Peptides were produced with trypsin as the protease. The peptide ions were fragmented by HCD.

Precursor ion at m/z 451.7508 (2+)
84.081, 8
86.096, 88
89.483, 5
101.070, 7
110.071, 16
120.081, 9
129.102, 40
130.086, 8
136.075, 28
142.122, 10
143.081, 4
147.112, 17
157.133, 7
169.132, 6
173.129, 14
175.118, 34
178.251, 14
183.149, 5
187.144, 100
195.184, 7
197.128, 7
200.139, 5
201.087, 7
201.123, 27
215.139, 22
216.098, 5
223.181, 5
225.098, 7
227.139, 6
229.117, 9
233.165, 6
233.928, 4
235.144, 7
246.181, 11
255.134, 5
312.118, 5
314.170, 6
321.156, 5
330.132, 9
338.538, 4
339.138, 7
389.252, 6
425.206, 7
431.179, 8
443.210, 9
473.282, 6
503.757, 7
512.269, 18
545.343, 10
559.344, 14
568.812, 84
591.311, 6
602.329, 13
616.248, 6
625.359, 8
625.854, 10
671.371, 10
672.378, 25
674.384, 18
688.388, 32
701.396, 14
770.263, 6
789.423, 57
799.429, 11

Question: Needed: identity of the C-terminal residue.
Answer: That is arginine (R).

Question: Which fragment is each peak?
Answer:
y1 175.118
y3 389.252
y5 545.343
y6 674.384
y7 789.423
b2 229.117
a2 201.123
imm(L/I) 86.096

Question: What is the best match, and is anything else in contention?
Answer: IDEGVTLR
Posterior probability: 95%

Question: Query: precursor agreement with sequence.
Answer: Calculated m/z 451.7507 implies an error of +0.2 ppm.